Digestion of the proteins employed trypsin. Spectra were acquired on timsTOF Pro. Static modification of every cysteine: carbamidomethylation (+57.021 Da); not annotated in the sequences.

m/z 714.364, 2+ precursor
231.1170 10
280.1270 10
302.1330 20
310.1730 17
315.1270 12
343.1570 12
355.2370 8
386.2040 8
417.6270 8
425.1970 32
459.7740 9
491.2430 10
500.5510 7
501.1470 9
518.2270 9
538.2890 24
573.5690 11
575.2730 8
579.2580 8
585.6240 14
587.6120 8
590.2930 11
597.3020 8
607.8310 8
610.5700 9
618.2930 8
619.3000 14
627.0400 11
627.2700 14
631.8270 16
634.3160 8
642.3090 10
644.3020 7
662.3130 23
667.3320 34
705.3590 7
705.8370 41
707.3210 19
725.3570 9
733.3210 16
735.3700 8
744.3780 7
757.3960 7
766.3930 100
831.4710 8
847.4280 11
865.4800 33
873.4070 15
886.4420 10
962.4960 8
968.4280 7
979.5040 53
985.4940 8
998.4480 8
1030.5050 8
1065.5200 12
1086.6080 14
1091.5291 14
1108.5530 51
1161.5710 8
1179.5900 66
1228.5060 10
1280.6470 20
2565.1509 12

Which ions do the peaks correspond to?
310.1730 -> y2; 425.1970 -> y3; 538.2890 -> y4; 667.3320 -> y5; 766.3930 -> y6; 865.4800 -> y7; 979.5040 -> y8; 1108.5530 -> y9; 1179.5900 -> y10; 590.2930 -> y10^2; 1280.6470 -> y11; 662.3130 -> b6; 962.4960 -> y8-17; 1091.5291 -> y9-17; 1161.5710 -> y10-18; 631.8270 -> y11-18^2; 231.1170 -> b2-18; 644.3020 -> b6-18; 873.4070 -> b8-17; 985.4940 -> b9-18; 634.3160 -> a6; 705.3590 -> precursor-18^2; 705.8370 -> precursor-17^2; 302.1330 -> int(TAE); 315.1270 -> int(AEN)

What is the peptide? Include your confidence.
FTAENVVEIDYK 0.90